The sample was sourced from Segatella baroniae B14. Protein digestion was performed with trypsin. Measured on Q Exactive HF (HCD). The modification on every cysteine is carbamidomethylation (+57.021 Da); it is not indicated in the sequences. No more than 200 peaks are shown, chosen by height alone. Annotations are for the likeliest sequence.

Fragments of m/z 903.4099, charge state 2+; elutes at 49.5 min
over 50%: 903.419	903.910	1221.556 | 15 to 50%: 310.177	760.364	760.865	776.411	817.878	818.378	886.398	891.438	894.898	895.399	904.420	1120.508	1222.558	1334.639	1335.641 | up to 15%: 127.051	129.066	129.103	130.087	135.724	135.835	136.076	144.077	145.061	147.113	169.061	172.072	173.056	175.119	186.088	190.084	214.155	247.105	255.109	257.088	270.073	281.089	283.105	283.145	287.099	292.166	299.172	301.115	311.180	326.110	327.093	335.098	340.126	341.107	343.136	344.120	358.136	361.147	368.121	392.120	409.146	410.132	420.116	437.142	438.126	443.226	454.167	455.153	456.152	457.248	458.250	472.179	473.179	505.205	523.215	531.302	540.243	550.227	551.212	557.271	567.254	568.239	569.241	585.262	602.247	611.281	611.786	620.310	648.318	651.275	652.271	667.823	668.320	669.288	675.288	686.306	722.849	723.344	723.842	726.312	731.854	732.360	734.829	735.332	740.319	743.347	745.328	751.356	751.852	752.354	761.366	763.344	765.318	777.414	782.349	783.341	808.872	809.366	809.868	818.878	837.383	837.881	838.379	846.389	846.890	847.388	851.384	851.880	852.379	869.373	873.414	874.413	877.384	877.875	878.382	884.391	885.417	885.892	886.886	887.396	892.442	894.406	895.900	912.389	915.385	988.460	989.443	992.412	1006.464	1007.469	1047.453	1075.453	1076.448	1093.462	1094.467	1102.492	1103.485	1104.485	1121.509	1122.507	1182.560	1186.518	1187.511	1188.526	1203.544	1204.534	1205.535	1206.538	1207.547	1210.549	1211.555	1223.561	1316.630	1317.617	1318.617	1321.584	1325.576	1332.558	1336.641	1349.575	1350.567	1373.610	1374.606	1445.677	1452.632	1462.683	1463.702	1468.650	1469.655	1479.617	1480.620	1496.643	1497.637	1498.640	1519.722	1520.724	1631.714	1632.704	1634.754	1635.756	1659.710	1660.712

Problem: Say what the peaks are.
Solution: 147.11 y1; 310.18 y2; 457.25 y3; 620.31 y4; 776.41 y5; 891.44 y6; 1006.46 y7; 1120.51 y8; 1221.56 y9; 611.28 y9 2+; 1334.64 y10; 667.82 y10 2+; 731.85 y11 2+; 1519.72 y12; 760.36 y12 2+; 1634.75 y13; 817.88 y13 2+; 846.39 y14 2+; 172.07 b2; 287.10 b3; 344.12 b4; 472.18 b5; 585.26 b6; 686.31 b7; 915.39 b9; 1186.52 b11; 1349.58 b12; 675.29 b12 2+; 1496.64 b13; 1659.71 b14; 129.10 y1-H2O; 130.09 y1-NH3; 292.17 y2-H2O; 988.46 y7-H2O; 989.44 y7-NH3; 1102.49 y8-H2O; 1103.49 y8-NH3; 1203.54 y9-H2O; 1204.53 y9-NH3; 1316.63 y10-H2O; 1317.62 y10-NH3; 1445.68 y11-NH3; 722.85 y11-H2O 2+; 723.34 y11-NH3 2+; 751.36 y12-H2O 2+; 751.85 y12-NH3 2+; 808.87 y13-H2O 2+; 809.37 y13-NH3 2+; 837.38 y14-H2O 2+; 837.88 y14-NH3 2+; 270.07 b3-NH3; 326.11 b4-H2O; 327.09 b4-NH3; 454.17 b5-H2O; 455.15 b5-NH3; 567.25 b6-H2O; 568.24 b6-NH3; 669.29 b7-NH3; 782.35 b8-H2O; 1332.56 b12-NH3; 1479.62 b13-NH3; 740.32 b13-NH3 2+; 144.08 a2; 557.27 a6; 1321.58 a12; 1468.65 a13; 1631.71 a14; 894.41 precursor-H2O 2+; 894.90 precursor-NH3 2+; 145.06 internal GD-CO; 173.06 internal GD; 186.09 internal GQ; 299.17 internal GQI; 301.12 internal DGQ; 358.14 internal GDGQ; 550.23 internal DDRY; 136.08 immonium Y; 311.18 y2 iso1; 456.15 b5-NH3 iso1; 458.25 y3 iso1; 473.18 b5 iso1; 569.24 b6-NH3 iso1; 611.79 y9 2+ iso1; 668.32 y10 2+ iso1; 723.84 y11-NH3 2+ iso1; 732.36 y11 2+ iso1; 752.35 y12-NH3 2+ iso1; 760.87 y12 2+ iso1; 761.37 y12 2+ iso2; 777.41 y5 iso1; 809.87 y13-NH3 2+ iso1; 818.38 y13 2+ iso1; 818.88 y13 2+ iso2; 838.38 y14-NH3 2+ iso1; 846.89 y14 2+ iso1; 847.39 y14 2+ iso2; 892.44 y6 iso1; 895.40 precursor-NH3 2+ iso1; 895.90 precursor-NH3 2+ iso2; 1007.47 y7 iso1; 1104.49 y8-NH3 iso1; 1121.51 y8 iso1; 1122.51 y8 iso2; 1187.51 b11 iso1; 1205.54 y9-NH3 iso1; 1206.54 y9-NH3 iso2; 1207.55 y9-NH3 iso3; 1222.56 y9 iso1; 1223.56 y9 iso2; 1318.62 y10-NH3 iso1; 1335.64 y10 iso1; 1336.64 y10 iso2; 1350.57 b12 iso1; 1469.66 a13 iso1; 1480.62 b13-NH3 iso1; 1497.64 b13 iso1; 1498.64 b13 iso2; 1520.72 y12 iso1; 1632.70 a14 iso1; 1635.76 y13 iso1; 1660.71 b14 iso1

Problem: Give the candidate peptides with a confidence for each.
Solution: NGDGQITNDDRYFYK (confidence 99%)

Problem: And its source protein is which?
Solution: Outer membrane protein (PBR_0332, D8DXY3), residues 858 to 872.

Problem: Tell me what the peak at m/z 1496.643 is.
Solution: m/z 1496.643 is b13: the first 13 residues (NGDGQITNDDRYF), charge 1+.

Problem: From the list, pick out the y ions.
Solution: y1, y2, y3, y4, y5, y6, y7, y8, y9, y10, y11, y12, y13 and y14.